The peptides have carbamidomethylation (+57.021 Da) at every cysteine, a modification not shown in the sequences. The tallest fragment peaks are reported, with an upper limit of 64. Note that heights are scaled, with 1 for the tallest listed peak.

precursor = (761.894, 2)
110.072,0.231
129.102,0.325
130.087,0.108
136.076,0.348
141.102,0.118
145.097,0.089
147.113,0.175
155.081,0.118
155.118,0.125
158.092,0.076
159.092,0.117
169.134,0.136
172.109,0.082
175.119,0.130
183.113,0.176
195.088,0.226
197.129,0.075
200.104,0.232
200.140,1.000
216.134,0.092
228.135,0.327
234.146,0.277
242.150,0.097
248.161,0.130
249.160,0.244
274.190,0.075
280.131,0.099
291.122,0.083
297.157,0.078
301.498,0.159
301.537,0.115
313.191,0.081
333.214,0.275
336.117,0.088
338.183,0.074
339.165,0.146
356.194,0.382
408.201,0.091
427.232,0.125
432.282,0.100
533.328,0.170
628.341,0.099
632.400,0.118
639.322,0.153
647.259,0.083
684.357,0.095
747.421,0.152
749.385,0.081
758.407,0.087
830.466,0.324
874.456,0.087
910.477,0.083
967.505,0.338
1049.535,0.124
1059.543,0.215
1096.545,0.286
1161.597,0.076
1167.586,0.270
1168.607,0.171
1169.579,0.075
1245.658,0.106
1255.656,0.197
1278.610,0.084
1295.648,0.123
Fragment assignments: {"y1": 147.11, "y2": 234.15, "y3": 333.21, "y4": 432.28, "y5": 533.33, "y6": 632.40, "y7": 747.42, "y8": 910.48, "y9": 967.51, "y10": 1096.55, "y11": 1167.59, "y12": 1295.65, "b2": 228.14, "b3": 356.19, "b4": 427.23, "y1-H2O": 129.10, "y1-NH3": 130.09, "y2-H2O": 216.13, "y12-NH3": 1278.61, "y12-H2O++": 639.32, "b3-H2O": 338.18, "b3-NH3": 339.17, "a2": 200.14, "internal QA-CO": 172.11, "internal QA": 200.10, "internal LQ": 242.15, "internal GYD": 336.12, "imm(Y)": 136.08}
Sequence: NLQAEGYDVTVVSK
How sure: 99%
Modified residues: none
Molecular formula: C66H107N17O24
Calculated mass: 1521.7675 Da
Intensity explained: 57%
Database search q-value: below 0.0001
Protein's organism: Streptomyces peucetius
Precursor neutral mass: 1521.773 Da

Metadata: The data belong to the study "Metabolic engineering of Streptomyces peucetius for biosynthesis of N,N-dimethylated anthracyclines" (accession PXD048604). organism=Streptomyces peucetius subsp. caesius. enzyme=trypsin. Fragment spectra were generated by HCD and measured on Q Exactive HF.